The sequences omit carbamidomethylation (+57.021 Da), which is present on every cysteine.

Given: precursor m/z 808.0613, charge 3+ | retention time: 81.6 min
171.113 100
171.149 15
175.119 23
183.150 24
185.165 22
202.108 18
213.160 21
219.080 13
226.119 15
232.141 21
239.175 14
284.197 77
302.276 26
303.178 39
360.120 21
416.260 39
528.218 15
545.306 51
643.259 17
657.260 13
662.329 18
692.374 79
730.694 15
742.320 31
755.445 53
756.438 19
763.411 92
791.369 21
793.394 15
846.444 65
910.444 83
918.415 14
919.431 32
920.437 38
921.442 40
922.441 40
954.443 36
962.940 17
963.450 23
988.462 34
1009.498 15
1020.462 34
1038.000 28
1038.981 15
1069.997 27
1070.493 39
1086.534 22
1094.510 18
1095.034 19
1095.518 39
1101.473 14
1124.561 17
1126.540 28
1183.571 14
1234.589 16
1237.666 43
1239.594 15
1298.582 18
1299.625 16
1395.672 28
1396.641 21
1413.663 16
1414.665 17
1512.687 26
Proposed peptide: AVLVDGAFHDVDSSVM[+15.9949]AFEIAGR, 0.99
Modified residues: oxidation on M16
Molecular formula: C106H164N28O35S
Calculated mass: 2421.1635 Da
Error: -0.6 ppm
Matched intensity: 59%
Cleavages seen: 16 of 22
Taxon: Ectocarpus siliculosus
Neutral mass: 2421.162 Da
Interpreted peaks: 171.113 (b2), 763.411 (y7), 910.444 (y8), 692.374 (y6), 284.197 (b3), 846.444 (y8-64), 545.306 (y5), 416.260 (y4), 1070.493 (y20^2 M+1), 303.178 (y3), 954.443 (y18-17^2), 988.462 (y19-64^2), 1020.462 (y19^2), 1126.540 (y21^2), 1038.000 (y20-64^2), 1395.672 (b14-18), 1069.997 (y20^2), 1512.687 (y14), 175.119 (y1), 963.450 (y18^2 M+1), 185.165 (internal-VL-28), 213.160 (internal-VL), 232.141 (y2), 962.940 (y18^2), 1124.561 (b11), 1414.665 (b14 M+1), 1413.663 (b14), 1239.594 (b12), 1183.571 (y11), 219.080 (internal-M[+15.9949]A)

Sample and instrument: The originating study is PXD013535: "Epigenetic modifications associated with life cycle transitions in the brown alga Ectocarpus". Species: Ectocarpus siliculosus. Experimental condition: strain: Ec32; material: histones from isolated nuclei; extract: acid-extracted histones, SDS-PAGE gel band, protease digest. Proteins were digested with trypsin. Mass spectrometer Q Exactive HF-X, fragmentation HCD.